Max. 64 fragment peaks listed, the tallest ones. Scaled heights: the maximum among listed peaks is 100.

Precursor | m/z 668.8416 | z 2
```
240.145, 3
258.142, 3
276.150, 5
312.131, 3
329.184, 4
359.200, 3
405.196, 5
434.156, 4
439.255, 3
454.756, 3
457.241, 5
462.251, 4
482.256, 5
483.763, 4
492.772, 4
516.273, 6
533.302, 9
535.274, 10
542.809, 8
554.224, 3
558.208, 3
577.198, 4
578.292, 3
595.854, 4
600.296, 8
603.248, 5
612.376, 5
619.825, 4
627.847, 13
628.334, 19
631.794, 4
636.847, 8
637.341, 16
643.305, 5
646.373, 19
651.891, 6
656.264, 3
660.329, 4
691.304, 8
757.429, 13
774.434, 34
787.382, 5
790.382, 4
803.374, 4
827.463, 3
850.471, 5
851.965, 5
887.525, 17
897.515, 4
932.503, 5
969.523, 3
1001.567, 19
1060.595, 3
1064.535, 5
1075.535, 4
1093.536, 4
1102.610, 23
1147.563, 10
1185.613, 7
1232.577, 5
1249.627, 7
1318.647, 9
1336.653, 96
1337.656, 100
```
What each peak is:
ion	m/z
y2 +EK	276.15
y3 +E	405.20
y4 +K	533.30
y5 +I	646.37
y6 +Q	774.43
y7 +L	887.53
y8 +N	1001.57
y9 +T	1102.61
y10 +M(ox)	1249.63
b6	691.30
b8 +IK	932.50
y2-H2O	258.14
y4-NH3	516.27
y8-NH3++	492.77
y9-H2O++	542.81
parent-NH3++	660.33
internal TNL	329.18
internal TNLQ	457.24
Shortlist:
- SM(ox)TNLQIKEEK - 0.99
PTMs: oxidation on M2
Molecular formula: C55H97N15O21S
Monoisotopic mass: 1335.6704 Da
Precursor mass error: -1.3 ppm
Bonds covered: 9 of 10
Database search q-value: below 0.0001
From protein: ATP-dependent RNA helicase DDX19A (DDX19A, Q9NUU7)
Location: 19-29
Residues whose order the peaks leave open: E10-K11

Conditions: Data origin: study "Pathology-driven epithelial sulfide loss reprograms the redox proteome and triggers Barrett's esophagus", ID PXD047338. The sample was prepared from Homo sapiens. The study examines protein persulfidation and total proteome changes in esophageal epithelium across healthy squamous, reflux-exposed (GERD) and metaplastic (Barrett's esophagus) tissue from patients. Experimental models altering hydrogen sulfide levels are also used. Sample conditions: material: esophageal biopsy. enzyme=trypsin. MS/MS acquired on timsTOF Pro 2.